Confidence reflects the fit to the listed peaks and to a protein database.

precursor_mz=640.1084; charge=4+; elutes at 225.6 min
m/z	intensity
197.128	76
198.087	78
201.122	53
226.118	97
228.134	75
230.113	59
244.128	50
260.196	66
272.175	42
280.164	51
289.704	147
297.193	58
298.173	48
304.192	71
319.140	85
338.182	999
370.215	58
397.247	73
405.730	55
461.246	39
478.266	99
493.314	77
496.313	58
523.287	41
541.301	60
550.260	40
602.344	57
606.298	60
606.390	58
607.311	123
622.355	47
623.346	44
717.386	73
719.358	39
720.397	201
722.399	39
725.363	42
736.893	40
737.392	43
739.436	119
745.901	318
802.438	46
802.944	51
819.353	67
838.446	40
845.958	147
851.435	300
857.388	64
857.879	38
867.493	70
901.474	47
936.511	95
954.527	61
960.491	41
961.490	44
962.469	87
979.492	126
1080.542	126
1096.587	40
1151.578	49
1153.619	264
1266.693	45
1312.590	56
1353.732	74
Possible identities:
- DKPVTVVQSIGTEIIGTLRPDYR (prob. 90%)
Mods: none
Theoretical neutral mass: 2556.3912 Da
Precursor error: +5.2 ppm
Matched intensity: 53%
Bond coverage: 10 of 22
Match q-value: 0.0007
Source protein: Hepatic and glial cell adhesion molecule (HEPACAM, F7EP19)
Location: 134-156
Organism: Callithrix jacchus
Observed mass: 2556.404 Da
Fragment matches:
338.182	y2
745.901	y13++
845.958	y15++
739.436	b7
226.118	b2-H2O
936.511	b9-H2O
197.128	internal PV
228.134	internal VQ
717.386	y12++
397.247	internal PVTV
867.493	b8
954.527	b9
541.301	b5
496.313	internal PVTVV
370.215	b7++
602.344	y10++
201.122	internal VT
280.164	internal PVT-H2O
802.944	y14++ isotope
244.128	b2
298.173	internal PVT
901.474	y16-NH3++
622.355	b6-H2O
802.438	y14++
623.346	b6-NH3
961.490	y8-NH3 isotope
737.392	y13-NH3++
960.491	y8-NH3
523.287	b5-H2O
550.260	y4
736.893	y13-H2O++
722.399	b7-NH3

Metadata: The study covers Callithrix jacchus and Mus musculus. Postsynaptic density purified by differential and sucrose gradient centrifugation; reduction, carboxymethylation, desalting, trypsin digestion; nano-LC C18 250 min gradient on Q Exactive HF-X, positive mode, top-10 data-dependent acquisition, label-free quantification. Experimental condition: health: normal; time: adult; extract: postsynaptic density fraction. Enzyme used for proteolysis: trypsin. Instrument = Q Exactive HF-X; fragmentation = HCD.